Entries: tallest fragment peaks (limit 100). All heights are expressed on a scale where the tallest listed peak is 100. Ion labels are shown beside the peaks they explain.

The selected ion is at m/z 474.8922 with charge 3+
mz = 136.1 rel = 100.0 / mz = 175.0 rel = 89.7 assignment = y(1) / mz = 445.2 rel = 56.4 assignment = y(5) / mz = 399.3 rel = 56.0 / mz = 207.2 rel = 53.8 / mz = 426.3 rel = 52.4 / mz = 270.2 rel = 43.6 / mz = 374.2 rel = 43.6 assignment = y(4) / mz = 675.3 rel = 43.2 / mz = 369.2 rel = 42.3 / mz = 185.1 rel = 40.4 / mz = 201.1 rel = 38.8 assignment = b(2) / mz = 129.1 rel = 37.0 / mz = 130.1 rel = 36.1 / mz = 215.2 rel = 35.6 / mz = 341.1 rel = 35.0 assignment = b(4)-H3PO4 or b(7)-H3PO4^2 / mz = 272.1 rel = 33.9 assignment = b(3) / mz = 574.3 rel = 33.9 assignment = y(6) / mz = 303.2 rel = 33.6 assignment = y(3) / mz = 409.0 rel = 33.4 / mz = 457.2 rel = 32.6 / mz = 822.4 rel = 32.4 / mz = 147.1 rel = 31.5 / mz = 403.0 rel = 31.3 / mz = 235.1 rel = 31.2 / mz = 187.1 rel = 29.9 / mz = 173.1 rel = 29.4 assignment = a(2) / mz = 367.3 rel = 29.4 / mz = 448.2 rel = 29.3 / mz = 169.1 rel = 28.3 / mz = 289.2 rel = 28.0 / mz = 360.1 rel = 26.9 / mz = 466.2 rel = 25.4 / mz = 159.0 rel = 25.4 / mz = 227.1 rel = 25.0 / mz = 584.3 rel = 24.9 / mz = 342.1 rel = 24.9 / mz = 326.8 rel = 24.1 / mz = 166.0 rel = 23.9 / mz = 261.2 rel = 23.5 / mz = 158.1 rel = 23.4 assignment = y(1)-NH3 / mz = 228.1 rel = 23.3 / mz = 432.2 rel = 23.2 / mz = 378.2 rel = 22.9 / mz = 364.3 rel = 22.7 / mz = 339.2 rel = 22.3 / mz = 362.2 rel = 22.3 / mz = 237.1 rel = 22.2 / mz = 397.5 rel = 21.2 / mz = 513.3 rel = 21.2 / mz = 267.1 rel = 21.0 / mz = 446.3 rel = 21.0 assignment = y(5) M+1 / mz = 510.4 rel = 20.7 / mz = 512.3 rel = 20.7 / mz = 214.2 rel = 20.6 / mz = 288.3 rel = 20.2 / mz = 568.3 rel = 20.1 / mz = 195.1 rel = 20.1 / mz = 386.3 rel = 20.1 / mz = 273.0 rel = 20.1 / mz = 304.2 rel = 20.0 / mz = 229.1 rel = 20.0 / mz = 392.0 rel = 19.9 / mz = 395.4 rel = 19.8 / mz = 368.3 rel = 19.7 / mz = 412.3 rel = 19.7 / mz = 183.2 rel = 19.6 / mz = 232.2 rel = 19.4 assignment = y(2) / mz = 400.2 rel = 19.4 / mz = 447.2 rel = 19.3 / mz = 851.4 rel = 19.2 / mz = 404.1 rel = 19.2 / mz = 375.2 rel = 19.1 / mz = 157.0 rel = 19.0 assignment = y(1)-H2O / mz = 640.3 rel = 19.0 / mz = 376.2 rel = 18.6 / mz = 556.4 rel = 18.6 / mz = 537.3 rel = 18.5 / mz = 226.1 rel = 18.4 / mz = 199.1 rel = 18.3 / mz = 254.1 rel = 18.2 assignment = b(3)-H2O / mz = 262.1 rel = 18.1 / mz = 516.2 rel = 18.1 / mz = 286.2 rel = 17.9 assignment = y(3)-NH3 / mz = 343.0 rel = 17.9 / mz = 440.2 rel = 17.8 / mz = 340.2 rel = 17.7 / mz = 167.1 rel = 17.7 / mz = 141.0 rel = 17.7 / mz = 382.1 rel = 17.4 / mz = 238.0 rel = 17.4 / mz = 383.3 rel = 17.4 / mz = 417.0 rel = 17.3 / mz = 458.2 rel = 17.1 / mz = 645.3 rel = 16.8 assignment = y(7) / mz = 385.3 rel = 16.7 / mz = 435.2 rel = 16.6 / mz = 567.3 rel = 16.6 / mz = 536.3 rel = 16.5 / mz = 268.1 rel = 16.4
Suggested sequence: VTAS(ph)PELAEAAAGR
Estimated confidence: fairly high, 95%
Mods: phosphorylation on S4
Elemental formula: C56H96N17O24P
Precursor mass error: -0.3 ppm
Source protein: Ubiquitin carboxyl-terminal hydrolase MINDY-2 (Mindy2, Q6PDI6)
Location: 96-109
Protein's organism: Mus musculus
Order taken from the database: V1-T2, S4-L7

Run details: The material is from Mus musculus. Measurements were performed with Orbitrap Fusion Lumos as the instrument. Expect fragment mass errors of up to 0.5 m/z.